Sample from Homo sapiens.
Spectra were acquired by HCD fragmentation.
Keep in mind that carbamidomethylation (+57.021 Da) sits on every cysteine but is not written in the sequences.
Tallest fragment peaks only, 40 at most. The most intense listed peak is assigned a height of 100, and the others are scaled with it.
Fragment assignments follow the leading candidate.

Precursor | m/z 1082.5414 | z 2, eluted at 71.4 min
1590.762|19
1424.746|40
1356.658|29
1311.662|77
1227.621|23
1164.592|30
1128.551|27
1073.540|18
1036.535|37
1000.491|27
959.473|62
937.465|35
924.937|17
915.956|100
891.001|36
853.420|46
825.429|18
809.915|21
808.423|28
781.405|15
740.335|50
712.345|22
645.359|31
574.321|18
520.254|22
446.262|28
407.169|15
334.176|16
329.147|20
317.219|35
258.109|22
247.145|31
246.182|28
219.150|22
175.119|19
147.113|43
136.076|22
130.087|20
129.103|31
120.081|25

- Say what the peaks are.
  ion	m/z
y1 +K	147.113
y2 +V	246.182
y3 +A	317.219
y4 +E	446.262
y5 +Q	574.321
y6 +A	645.359
y7 +Y	808.423
y8 +E	937.465
y9 +V	1036.535
y10 +Q	1164.592
y11 +F	1311.662
y12 +L	1424.746
y13++ +H	781.405
y14++ +G	809.915
y16++ +PD	915.956
y17++ +S	959.473
b2 +VF	247.145
b3 +S	334.176
b7	740.335
b8 +L	853.420
b9 +F	1000.491
b10 +Q	1128.551
b11 +V	1227.621
b12 +E	1356.658
b14 +YA	1590.762
y1-H2O	129.103
y1-NH3	130.087
a2	219.150
a7	712.345
a8	825.429
parent-H2O++	1073.540
internal QE	258.109
internal AQE	329.147
internal PDGH	407.169
internal PDGHL	520.254
imm F	120.081
imm Y	136.076

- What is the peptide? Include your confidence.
  VFSPDGHLFQVEYAQEAVK (99%)

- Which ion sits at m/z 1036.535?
  Ion: y9. m/z: 1036.535. Corresponds to the last 9 residues (VEYAQEAVK), charge 1+.